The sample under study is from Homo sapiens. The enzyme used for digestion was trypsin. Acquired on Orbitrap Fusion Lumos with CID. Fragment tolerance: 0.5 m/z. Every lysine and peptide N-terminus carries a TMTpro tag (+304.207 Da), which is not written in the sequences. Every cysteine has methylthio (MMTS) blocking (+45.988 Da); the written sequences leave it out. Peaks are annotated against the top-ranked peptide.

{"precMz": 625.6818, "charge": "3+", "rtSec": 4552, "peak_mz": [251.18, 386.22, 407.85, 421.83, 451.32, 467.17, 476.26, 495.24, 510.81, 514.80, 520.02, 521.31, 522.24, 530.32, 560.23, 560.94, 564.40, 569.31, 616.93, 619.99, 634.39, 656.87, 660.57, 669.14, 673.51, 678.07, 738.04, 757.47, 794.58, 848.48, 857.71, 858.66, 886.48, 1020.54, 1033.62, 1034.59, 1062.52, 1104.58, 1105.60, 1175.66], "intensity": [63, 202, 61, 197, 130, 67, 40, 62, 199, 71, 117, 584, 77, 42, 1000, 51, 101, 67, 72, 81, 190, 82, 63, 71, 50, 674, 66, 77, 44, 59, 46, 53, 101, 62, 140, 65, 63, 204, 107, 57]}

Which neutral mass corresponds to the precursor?
Using (m/z − 1.00728) × 3, the mass is 1874.024 Da.

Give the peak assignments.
[(530.32, "y4"), (757.47, "y6"), (886.48, "y7"), (1033.62, "y8"), (1104.58, "y9"), (678.07, "y11^2"), (521.31, "b2"), (634.39, "b3"), (386.22, "b4^2"), (421.83, "b5^2"), (495.24, "b6^2"), (560.23, "b7^2"), (616.93, "b8^2"), (673.51, "b9^2"), (738.04, "b10^2"), (794.58, "b11^2"), (619.99, "parent-H2O^3"), (522.24, "b2 13C"), (1034.59, "y8 13C"), (1105.60, "y9 13C")]

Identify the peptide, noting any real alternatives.
TDLHAFENLEIIR - 0.99

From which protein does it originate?
Epidermal growth factor receptor (EGFR, P00533), residues 415 to 427.